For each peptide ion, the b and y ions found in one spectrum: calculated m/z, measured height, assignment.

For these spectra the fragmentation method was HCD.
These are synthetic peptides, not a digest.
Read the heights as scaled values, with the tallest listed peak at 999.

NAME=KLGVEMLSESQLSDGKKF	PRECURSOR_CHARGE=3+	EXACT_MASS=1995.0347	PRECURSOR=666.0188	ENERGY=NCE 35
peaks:
(166.086 999) (y1)
(242.186 136) (b2)
(294.181 727) (y2)
(397.724 136) (y7^2)
(398.276 182) (b4)
(422.276 91) (y3)
(479.298 409) (y4)
(527.319 363) (b5)
(537.779 91) (b10^2)
(594.325 318) (y5)
(658.359 863) (b6)
(681.357 999) (y6)
(771.443 590) (b7)
(794.441 545) (y7)
(858.475 318) (b8)
(922.499 136) (y8)
(987.518 227) (b9)
(1009.531 136) (y9)
(1138.574 136) (y10)
(1202.609 136) (b11)
(1225.606 136) (y11)

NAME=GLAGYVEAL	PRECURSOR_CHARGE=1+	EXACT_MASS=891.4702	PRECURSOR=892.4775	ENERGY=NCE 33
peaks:
(132.102 460) (y1)
(171.113 490) (b2)
(203.139 440) (y2)
(242.150 579) (b3)
(299.171 959) (b4)
(332.182 140) (y3)
(462.235 999) (b5)
(561.303 320) (b6)
(690.346 120) (b7)
(761.383 100) (b8)

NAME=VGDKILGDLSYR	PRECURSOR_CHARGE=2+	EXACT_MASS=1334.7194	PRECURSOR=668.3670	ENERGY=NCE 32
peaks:
(157.097 10) (b2)
(175.119 60) (y1)
(272.124 40) (b3)
(338.182 30) (y2)
(400.219 240) (b4)
(425.214 40) (y3)
(513.303 320) (b5)
(532.809 100) (y9^2)
(538.298 300) (y4)
(590.322 40) (y10^2)
(618.833 110) (y11^2)
(626.387 110) (b6)
(653.325 60) (y5)
(710.347 559) (y6)
(798.436 300) (b8)
(823.431 999) (y7)
(936.515 519) (y8)
(1064.610 50) (y9)
(1236.658 10) (y11)

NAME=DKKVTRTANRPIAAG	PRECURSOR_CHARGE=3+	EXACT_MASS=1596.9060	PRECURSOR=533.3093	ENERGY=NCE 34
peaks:
(147.076 30) (y2)
(244.129 50) (b2)
(372.224 10) (b3)
(428.250 10) (y5)
(471.293 10) (b4)
(564.318 120) (y11^2)
(613.852 559) (y12^2)
(677.899 999) (y13^2)
(726.426 30) (b13^2)
(761.944 10) (b14^2)
(870.479 20) (y9)

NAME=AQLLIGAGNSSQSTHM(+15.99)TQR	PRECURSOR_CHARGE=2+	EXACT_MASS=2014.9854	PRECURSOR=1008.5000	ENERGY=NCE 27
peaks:
(175.119 158) (y1)
(200.103 368) (b2)
(313.187 894) (b3)
(404.225 158) (y3)
(426.271 841) (b4)
(539.355 263) (b5)
(551.261 158) (y4)
(596.377 105) (b6)
(667.414 105) (b7)
(688.320 210) (y5)
(739.326 315) (y14^2)
(795.868 263) (y15^2)
(852.410 263) (y16^2)
(876.399 105) (y7)
(908.952 263) (y17^2)
(1091.490 158) (y9)
(1178.522 105) (y10)
(1292.565 105) (y11)
(1349.586 421) (y12)
(1420.623 158) (y13)
(1477.645 999) (y14)
(1590.729 368) (y15)

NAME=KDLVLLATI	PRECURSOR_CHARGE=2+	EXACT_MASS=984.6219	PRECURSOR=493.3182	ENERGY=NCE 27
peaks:
(132.102 569) (y1)
(233.150 999) (y2)
(244.129 100) (b2)
(304.187 100) (y3)
(341.729 80) (b6^2)
(357.213 100) (b3)
(377.247 80) (b7^2)
(417.271 20) (y4)
(427.771 100) (b8^2)
(456.282 170) (b4)
(530.355 30) (y5)
(569.366 440) (b5)
(682.450 659) (b6)
(753.487 959) (b7)
(854.535 440) (b8)

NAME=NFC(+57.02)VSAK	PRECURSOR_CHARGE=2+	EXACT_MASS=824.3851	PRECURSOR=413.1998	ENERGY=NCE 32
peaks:
(147.113 480) (y1)
(218.150 390) (y2)
(262.119 150) (b2)
(282.644 30) (y5^2)
(305.182 999) (y3)
(356.178 50) (y6^2)
(404.250 729) (y4)
(422.149 70) (b3)
(564.281 919) (y5)
(711.349 210) (y6)

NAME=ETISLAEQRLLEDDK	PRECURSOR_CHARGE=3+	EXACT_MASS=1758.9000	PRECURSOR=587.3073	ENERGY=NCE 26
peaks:
(147.113 30) (y1)
(231.098 60) (b2)
(262.140 110) (y2)
(377.167 20) (y3)
(506.209 20) (y4)
(508.772 60) (y8^2)
(573.293 160) (y9^2)
(608.812 689) (y10^2)
(619.293 20) (y5)
(665.354 380) (y11^2)
(708.870 999) (y12^2)
(765.412 320) (y13^2)
(815.936 20) (y14^2)

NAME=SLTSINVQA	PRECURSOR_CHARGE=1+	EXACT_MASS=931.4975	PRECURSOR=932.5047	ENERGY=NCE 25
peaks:
(201.123 30) (b2)
(218.114 250) (y2)
(302.171 80) (b3)
(317.182 50) (y3)
(389.203 100) (b4)
(431.225 270) (y4)
(502.287 150) (b5)
(544.309 60) (y5)
(616.330 300) (b6)
(631.341 40) (y6)
(715.398 999) (b7)
(732.389 110) (y7)
(843.457 170) (b8)

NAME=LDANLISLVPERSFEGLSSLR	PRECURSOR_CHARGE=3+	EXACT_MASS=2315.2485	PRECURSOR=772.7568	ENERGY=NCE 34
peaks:
(175.119 110) (y1)
(229.118 230) (b2)
(288.203 10) (y2)
(300.155 70) (b3)
(414.198 190) (b4)
(462.267 20) (y4)
(527.282 110) (b5)
(576.312 90) (y10^2)
(632.373 100) (y6)
(640.366 10) (b6)
(689.360 360) (y12^2)
(738.894 190) (y13^2)
(761.415 20) (y7)
(795.436 160) (y14^2)
(838.952 999) (y15^2)
(895.494 759) (y16^2)
(908.484 10) (y8)
(952.036 170) (y17^2)
(995.516 40) (y9)
(1009.057 100) (y18^2)
(1044.576 100) (y19^2)
(1102.089 70) (y20^2)

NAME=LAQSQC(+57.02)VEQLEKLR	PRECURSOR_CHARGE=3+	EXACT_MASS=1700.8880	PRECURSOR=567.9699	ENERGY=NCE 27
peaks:
(175.119 40) (y1)
(185.128 230) (b2)
(288.203 30) (y2)
(313.187 70) (b3)
(393.745 30) (y6^2)
(416.298 60) (y3)
(458.267 90) (y7^2)
(507.801 70) (y8^2)
(545.341 60) (y4)
(587.816 280) (y9^2)
(651.845 140) (y10^2)
(658.425 60) (y5)
(695.361 999) (y11^2)
(759.391 799) (y12^2)
(786.483 40) (y6)
(794.909 659) (y13^2)
(915.526 100) (y7)
(1014.594 60) (y8)
(1174.625 70) (y9)
(1389.715 10) (y11)

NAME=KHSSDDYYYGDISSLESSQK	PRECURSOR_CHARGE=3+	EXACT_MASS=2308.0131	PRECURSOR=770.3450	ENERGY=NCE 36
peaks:
(147.113 259) (y1)
(266.161 259) (b2)
(275.171 185) (y2)
(335.643 37) (b6^2)
(353.193 74) (b3)
(362.203 370) (y3)
(449.235 666) (y4)
(498.707 111) (b8^2)
(555.252 148) (b5)
(578.278 444) (y5)
(666.262 111) (b11^2)
(670.279 259) (b6)
(691.362 296) (y6)
(778.394 518) (y7)
(833.342 740) (b7)
(865.426 999) (y8)
(978.510 111) (y9)
(996.406 814) (b8)
(1093.537 148) (y10)
(1150.559 333) (y11)
(1159.469 74) (b9)
(1313.622 148) (y12)
(1331.517 259) (b11)

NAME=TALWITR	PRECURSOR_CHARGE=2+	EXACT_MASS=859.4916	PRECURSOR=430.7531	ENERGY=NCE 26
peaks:
(173.092 599) (b2)
(175.119 70) (y1)
(276.167 90) (y2)
(286.176 120) (b3)
(288.169 30) (y4^2)
(344.711 110) (y5^2)
(389.251 569) (y3)
(472.255 30) (b4)
(575.330 999) (y4)
(688.414 779) (y5)
(759.451 90) (y6)

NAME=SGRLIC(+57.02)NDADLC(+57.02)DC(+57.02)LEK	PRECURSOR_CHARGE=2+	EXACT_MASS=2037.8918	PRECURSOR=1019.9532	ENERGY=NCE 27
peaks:
(147.113 210) (y1)
(276.155 380) (y2)
(301.162 120) (b3)
(389.239 190) (y3)
(527.330 280) (b5)
(549.270 719) (y4)
(551.751 90) (b10^2)
(608.293 100) (b11^2)
(664.297 230) (y5)
(687.361 110) (b6)
(688.308 90) (b12^2)
(745.822 140) (b13^2)
(801.404 100) (b7)
(824.328 280) (y6)
(825.837 210) (b14^2)
(882.379 90) (b15^2)
(916.431 649) (b8)
(937.412 470) (y7)
(946.900 150) (b16^2)
(976.437 60) (y16^2)
(987.468 190) (b9)
(1052.439 170) (y8)
(1102.495 999) (b10)
(1123.476 370) (y9)
(1215.579 420) (b11)
(1352.546 60) (y11)
(1375.609 180) (b12)
(1490.636 709) (b13)
(1512.576 160) (y12)
(1650.667 170) (b14)
(1763.751 190) (b15)
(1892.794 150) (b16)